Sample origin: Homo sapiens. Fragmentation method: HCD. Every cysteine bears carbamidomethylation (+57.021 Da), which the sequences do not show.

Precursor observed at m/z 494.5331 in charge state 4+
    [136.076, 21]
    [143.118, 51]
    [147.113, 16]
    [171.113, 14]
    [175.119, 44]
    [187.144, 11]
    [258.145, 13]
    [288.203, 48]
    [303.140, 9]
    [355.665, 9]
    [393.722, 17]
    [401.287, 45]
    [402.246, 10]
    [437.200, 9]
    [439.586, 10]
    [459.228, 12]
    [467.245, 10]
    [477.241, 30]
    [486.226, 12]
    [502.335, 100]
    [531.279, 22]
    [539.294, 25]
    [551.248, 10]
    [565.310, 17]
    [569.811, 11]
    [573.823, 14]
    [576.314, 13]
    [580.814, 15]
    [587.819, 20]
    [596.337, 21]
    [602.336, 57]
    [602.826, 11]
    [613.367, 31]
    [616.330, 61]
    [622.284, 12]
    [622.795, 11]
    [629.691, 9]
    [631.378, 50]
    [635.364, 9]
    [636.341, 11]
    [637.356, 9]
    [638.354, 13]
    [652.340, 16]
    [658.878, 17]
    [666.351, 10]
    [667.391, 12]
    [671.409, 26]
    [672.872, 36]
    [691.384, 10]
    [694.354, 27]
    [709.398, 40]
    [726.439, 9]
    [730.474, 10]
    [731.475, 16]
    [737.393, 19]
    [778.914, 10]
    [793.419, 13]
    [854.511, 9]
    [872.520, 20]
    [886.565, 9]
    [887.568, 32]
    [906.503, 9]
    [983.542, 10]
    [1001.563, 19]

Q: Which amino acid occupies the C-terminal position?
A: R = arginine.

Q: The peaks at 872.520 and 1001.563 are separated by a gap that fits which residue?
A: A residue mass of 129.043, that of glutamate (E), matches the observed gap of 129.043.

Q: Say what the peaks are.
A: y1 at 175.119 | y2 at 288.203 | y3 at 401.287 | y4 at 502.335 | y5 at 631.378 | y8 at 872.520 | y9 at 1001.563 | y10 2+ at 569.811 | y16 3+ at 602.336 | y17 3+ at 635.364 | b2 at 171.113 | b7 at 709.398 | b11 2+ at 580.814 | b12 2+ at 616.330 | b13 2+ at 672.872 | b14 2+ at 737.393 | y5-H2O at 613.367 | y8-H2O at 854.511 | b15-H2O 2+ at 778.914 | a2 at 143.118

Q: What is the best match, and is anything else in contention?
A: AVGRPLDKHEGALETLLR
Confidence: 99%

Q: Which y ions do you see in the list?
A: y1, y2, y3, y4, y5, y8, y9, y10, y16 and y17.

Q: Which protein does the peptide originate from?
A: Programmed cell death 6-interacting protein (PDCD6IP, Q8WUM4), residues 53 to 70.